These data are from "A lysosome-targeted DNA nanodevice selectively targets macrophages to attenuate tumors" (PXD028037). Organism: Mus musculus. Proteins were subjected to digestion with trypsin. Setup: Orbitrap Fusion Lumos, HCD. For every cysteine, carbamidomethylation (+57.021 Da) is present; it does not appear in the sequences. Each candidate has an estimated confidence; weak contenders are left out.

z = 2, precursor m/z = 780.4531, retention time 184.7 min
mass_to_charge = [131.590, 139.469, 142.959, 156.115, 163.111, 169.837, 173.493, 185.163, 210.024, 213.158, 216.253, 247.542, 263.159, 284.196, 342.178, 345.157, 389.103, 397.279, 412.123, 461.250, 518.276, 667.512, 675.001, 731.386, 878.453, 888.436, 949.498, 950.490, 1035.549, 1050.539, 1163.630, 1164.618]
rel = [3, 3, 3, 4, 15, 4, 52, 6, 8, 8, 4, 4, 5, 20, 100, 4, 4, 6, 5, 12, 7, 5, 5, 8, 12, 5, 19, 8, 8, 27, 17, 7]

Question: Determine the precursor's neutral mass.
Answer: M = (m/z − 1.00728) × 2 = 1558.892 Da.

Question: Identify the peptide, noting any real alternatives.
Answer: LVALLTAFVCSLPR, probability 0.99

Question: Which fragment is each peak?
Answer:
1050.539: y9
284.196: b3
949.498: y8
1163.630: y10
878.453: y7
213.158: b2
731.386: y6
185.163: a2
397.279: b4

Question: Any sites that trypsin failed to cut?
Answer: None were missed.

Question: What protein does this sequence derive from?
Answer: MMS19 nucleotide excision repair protein homolog (Mms19, Q9D071), residues 715 to 728.

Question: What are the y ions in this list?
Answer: y6, y7, y8, y9 and y10.

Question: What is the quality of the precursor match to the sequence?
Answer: Theoretical m/z 780.4525; mass error +0.7 ppm.